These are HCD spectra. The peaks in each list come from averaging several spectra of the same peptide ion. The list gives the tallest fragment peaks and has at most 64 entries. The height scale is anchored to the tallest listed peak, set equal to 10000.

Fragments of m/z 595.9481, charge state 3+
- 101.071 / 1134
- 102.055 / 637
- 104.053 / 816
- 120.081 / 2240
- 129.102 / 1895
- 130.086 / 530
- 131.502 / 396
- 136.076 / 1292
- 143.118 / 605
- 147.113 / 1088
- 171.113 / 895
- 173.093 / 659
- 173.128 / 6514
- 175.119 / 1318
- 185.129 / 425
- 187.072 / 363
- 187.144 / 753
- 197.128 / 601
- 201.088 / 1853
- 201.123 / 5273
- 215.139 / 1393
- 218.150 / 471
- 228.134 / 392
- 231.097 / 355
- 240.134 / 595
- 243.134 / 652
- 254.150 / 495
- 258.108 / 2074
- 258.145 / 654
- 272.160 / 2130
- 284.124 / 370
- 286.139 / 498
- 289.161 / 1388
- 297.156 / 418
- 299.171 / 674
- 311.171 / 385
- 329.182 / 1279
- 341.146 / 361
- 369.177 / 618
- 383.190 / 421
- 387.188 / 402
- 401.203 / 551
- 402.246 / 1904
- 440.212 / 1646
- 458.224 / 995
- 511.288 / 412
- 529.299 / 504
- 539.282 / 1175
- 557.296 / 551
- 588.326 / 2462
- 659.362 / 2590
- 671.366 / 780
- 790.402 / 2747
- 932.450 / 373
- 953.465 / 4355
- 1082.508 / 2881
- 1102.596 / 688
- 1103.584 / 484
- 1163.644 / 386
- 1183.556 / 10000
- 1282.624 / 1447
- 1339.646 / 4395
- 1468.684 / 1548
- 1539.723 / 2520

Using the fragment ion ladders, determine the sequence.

Precursor m/z 595.9481, charge 3+, neutral mass 1784.822 Da.

Take water plus a proton (19.018) as the start and read the y series from the C-terminus:
y1 175.119: +156.101 = R
y2 289.161: +114.042 = N
y3 402.246: +113.085 = L/I
y4 588.326: +186.080 = W
y5 659.362: +71.036 = A
y6 790.402: +131.040 = M
y7 953.465: +163.063 = Y
y8 1082.508: +129.043 = E
Spacing between the final y ion and MH+: 703.32 = residues left unassigned

b series, N-terminal end first, starting from the mass of a proton (1.007):
b2 201.123: +200.116 = a gap (could be L/I + S, or T + V, in either order)
b3 272.160: +71.037 = A
b4 401.203: +129.043 = E
b5 458.224: +57.021 = G
b6 557.296: +99.072 = V

From b 557.296, y 1082.508 and the neutral mass: 147.03 = M(+15.99)

From these steps alone: (200.116 Da)AEGVM[+15.9949]EYMAWLNR. Leu and Ile weigh the same, so both are written L.

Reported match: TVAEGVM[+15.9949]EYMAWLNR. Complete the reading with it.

200.116: TV, 200.116 by calculation
The peptide's calculated mass is 1784.823 Da.

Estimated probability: 99%
Annotated peaks: Imm-E at 102.055 | Imm-M at 104.053 | Imm-Y at 136.076 | internal VA-CO at 143.118 | internal VA at 171.113 | internal AE-CO at 173.093 | a2 at 173.128 | y1 at 175.119 | internal EG at 187.072 | internal AE at 201.088 | b2 at 201.123 | internal LN at 228.134 | b3-H2O at 254.150 | internal AEG at 258.108 | b3 at 272.160 | internal EGV at 286.139 | y2 at 289.161 | b4-H2O at 383.190 | y6-NH3^2+ at 387.188 | b4 at 401.203 | y3 at 402.246 | b5-H2O at 440.212 | b5 at 458.224 | a6 at 529.299 | b6-H2O at 539.282 | b6 at 557.296 | y4 at 588.326 | y5 at 659.362 | y6 at 790.402 | y7 at 953.465 | y8 at 1082.508